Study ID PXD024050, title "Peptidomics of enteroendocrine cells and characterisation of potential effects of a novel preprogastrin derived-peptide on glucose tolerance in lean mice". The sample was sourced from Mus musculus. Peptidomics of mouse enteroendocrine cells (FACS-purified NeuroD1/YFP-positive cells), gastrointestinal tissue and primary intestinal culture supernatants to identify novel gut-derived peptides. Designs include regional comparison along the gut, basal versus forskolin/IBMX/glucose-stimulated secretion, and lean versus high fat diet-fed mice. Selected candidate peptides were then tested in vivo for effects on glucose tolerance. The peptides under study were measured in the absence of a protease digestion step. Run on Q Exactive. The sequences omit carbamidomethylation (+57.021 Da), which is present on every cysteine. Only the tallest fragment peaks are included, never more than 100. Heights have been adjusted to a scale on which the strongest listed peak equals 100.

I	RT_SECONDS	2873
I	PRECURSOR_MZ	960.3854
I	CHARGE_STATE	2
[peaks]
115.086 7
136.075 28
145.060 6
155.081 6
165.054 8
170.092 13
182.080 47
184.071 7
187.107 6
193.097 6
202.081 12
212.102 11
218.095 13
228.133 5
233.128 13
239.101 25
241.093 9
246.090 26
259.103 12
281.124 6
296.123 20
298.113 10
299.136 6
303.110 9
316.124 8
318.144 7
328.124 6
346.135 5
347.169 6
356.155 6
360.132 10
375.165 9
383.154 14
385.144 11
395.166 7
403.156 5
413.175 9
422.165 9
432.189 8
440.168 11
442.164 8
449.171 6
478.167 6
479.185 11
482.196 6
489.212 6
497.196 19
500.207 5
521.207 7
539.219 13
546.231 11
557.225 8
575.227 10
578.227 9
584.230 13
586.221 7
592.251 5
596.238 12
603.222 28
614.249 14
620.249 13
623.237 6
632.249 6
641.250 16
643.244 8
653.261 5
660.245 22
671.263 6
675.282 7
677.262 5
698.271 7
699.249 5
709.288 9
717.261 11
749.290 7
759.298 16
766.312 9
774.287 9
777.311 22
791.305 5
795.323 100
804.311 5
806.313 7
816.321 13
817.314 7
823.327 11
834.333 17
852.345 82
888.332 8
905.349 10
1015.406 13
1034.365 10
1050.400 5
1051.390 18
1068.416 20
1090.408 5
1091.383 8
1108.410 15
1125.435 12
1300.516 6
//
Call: NMGGPYGGGNYGPGGSGGSGGY (99%)
Mods: none | Formula: C80H110N24O30S | Monoisotopic mass: 1918.7540 Da | Precursor error: +1.1 ppm | Share of listed intensity explained: 67% | Bonds covered: 17 of 21 | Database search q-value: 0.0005 | Protein: Heterogeneous nuclear ribonucleoproteins A2/B1 (Hnrnpa2b1, O88569) | Protein positions: 326-347 | Species: Mus musculus | Order not fixed by the main ion series: N1-M2, P5-Y6
Fragment annotation: Y immonium = 136.075, internal GS = 145.060, internal GP = 155.081, y1 = 182.080, internal GGS-H2O = 184.071, internal GGS = 202.081, internal GGP = 212.102, a2 = 218.095, y2 = 239.101, b2 = 246.090, internal GGSG = 259.103, y3 = 296.123, internal PGGS = 299.136, b3 = 303.110, internal GPY = 318.144, internal PGGSG = 356.155, b4 = 360.132, internal GGPY = 375.165, y4 = 383.154, internal PGGSGG = 413.175, y5-H2O = 422.165, internal NYGP = 432.189, y6-H2O = 479.185, y6 = 497.196, internal PYGGGN = 546.231, y7 = 584.230, a6 = 592.251, b6-NH3 = 603.222, b6 = 620.249, y8-H2O = 623.237, y8 = 641.250, b7-NH3 = 660.245, b7 = 677.262, y9 = 698.271, b8-NH3 = 717.261, b9-NH3 = 774.287, y10-H2O = 777.311, b9 = 791.305, y10 = 795.323, y11-H2O = 834.333, y11 = 852.345, b10-NH3 = 888.332, b10 = 905.349, y12 = 1015.406, b11-H2O = 1050.400, b11-NH3 = 1051.390, b11 = 1068.416, b12-NH3 = 1108.410, b12 = 1125.435, y16 = 1300.516